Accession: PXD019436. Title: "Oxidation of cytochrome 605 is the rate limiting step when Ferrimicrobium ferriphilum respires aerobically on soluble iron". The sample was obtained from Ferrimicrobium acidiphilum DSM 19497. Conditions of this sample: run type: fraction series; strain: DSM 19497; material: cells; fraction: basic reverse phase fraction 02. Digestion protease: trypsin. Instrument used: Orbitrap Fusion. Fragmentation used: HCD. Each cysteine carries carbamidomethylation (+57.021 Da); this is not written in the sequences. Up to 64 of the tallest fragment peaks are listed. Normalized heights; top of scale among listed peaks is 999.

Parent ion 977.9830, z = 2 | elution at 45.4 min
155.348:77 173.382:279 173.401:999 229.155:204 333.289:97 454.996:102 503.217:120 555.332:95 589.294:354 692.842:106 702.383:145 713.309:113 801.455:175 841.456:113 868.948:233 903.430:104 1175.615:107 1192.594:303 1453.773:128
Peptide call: EIMEFLNNYVIGQEGAK, fairly confident, 90%
Modifications: none
Chemical formula: C87H135N21O28S
Mass error: +0.4 ppm
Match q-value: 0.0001
Protein: ATP-dependent Clp protease ATP-binding subunit ClpX (clpX, A0A0D8FYG8)
Protein positions: 67-83
Protein's organism: Ferrimicrobium acidiphilum
Ions assigned: b4 at 503.217, y6 at 589.294, y7 at 702.383, y11 at 1192.594